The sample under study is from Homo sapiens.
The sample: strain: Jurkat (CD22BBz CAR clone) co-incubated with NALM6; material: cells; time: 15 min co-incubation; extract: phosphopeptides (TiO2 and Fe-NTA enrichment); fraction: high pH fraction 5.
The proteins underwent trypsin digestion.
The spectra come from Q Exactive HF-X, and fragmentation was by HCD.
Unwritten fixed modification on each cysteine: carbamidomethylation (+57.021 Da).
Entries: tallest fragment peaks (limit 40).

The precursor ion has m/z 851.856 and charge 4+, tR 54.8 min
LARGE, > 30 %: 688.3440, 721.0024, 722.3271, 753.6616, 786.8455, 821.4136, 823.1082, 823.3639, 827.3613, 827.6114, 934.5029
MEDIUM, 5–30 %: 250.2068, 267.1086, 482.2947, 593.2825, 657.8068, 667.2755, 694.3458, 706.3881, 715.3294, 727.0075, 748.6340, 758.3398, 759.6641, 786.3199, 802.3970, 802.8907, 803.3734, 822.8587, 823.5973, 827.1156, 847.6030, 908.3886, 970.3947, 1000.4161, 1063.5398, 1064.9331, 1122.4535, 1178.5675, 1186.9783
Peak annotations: y2 +VK[Label:2H(4)] 250.2068, y4 +TM 482.2947, y6 +SH 706.3881, y7 +D 821.4136, y8 +L 934.5029, y9 +E 1063.5398, y10 +D 1178.5675, b2 +HE 267.1086, b9(2+) 593.2825, b10(2+) +E 657.8068, b11(2+) +E 722.3271, b12(2+) +E 786.8455, b14(2+) +EN 908.3886, y13-18(2+) 786.3199, b16-98(2+) 1000.4161, b17-98(2+) 1064.9331, b18-98(2+) 1122.4535, b19-98(2+) 1186.9783, precursor-98(4+) 827.3613, precursor-17(4+) 847.6030, precursor-98(4+) isotope 827.6114
Peptide matches:
  HEEQQR[Label:13C(6)]ELEEEEENS[Phospho]DEDELDSHTMVK[Label:2H(4)] (0.99)
Calculated mass: 3403.3916 Da; Source protein: Serine/threonine-protein kinase 3 (STK3, Q13188); Measured neutral mass: 3403.395 Da